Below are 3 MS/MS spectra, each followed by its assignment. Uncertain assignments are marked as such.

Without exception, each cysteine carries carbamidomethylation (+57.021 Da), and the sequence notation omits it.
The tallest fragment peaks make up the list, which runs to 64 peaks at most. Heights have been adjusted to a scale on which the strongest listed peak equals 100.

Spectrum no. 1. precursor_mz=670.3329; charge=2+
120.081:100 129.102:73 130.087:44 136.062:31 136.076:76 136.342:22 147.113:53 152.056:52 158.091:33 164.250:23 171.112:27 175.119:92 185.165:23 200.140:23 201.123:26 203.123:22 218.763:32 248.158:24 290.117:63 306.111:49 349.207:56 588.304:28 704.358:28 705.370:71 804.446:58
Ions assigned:
y1 +K 147.113
y2 +T 248.158
y3 +T 349.207
y7 705.370
y8 +V 804.446
b3 +TGM 290.117
y1-18 129.102
y1-17 130.087
Candidate sequences: {"TGMVM[+15.9949]VGGEITTK": "70%", "TGM[+15.9949]VMVGGEITTK": "30%"}
The peaks do not settle the modification site.

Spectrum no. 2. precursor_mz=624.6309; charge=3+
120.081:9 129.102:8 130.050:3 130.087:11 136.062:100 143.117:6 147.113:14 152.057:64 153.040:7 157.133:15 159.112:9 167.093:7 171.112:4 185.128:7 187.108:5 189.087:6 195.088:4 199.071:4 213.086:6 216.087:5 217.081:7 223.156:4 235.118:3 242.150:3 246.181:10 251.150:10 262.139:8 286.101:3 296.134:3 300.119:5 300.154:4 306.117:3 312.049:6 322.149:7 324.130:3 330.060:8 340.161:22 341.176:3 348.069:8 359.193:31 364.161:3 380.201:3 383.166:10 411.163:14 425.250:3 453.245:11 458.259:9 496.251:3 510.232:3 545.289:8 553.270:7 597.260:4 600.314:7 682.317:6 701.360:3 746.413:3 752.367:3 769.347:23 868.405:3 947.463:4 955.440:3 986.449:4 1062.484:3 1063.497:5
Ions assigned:
y1 +K 147.113
y2 +D 262.139
y3 +P 359.193
y4 +H 496.251
y5 +G 553.270
y6 +E 682.317
y7 +S 769.347
y8 +V 868.405
y9 +S 955.440
b3 +TTH 340.161
b4 +L 453.245
b5 +F 600.314
b6 +T 701.360
y1-18 129.102
y1-17 130.087
b3-18 322.149
b9-18 986.449
a4 425.250
internal-EGH-18 306.117
internal-EGH 324.130
internal-SEGH 411.163
imm F 120.081
Candidate sequences: {"TTHLFTSESVSEGHPDK": "99%"}
Probable co-eluting peptide: LADSDTVSPDVK (2+), giving b2 185.128, y2 246.181, b3 300.154, y4 458.259, y5 545.289, y9 947.463

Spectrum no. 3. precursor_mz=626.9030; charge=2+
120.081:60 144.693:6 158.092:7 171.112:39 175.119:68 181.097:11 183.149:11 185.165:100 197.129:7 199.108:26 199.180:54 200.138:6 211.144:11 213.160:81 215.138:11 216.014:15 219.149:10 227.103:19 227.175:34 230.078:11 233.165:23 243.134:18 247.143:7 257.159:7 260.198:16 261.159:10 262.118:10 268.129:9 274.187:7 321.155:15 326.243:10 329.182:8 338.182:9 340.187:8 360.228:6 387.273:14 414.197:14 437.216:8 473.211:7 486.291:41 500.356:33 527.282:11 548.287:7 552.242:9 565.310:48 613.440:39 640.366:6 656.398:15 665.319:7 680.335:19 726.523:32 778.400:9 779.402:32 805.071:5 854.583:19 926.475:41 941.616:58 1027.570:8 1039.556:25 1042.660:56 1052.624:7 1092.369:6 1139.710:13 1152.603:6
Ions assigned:
y1 +R 175.119
y2 +V 274.187
y3 +L 387.273
y4 +L 500.356
y5 +I 613.440
y6 +L 726.523
y7 +Q 854.583
y8 +S 941.616
y9 +T 1042.660
y10 +P 1139.710
b2 +IP 211.144
b5 +TSQ 527.282
b6 +L 640.366
y1-17 158.092
y2-17 257.159
a2 183.149
internal-LLV 326.243
internal-SQL 329.182
internal-PTSQ 414.197
Candidate sequences: {"IPTSQLILLVR": "99%"}

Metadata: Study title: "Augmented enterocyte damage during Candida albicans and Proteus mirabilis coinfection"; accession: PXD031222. Species listed for the study: Candida albicans and Proteus mirabilis HI4320. Sample conditions: strain: HI4320; medium: KBM cell culture medium; treatment: none (unconditioned medium); time: 5 h. Digested with trypsin. Spectra from Q Exactive HF.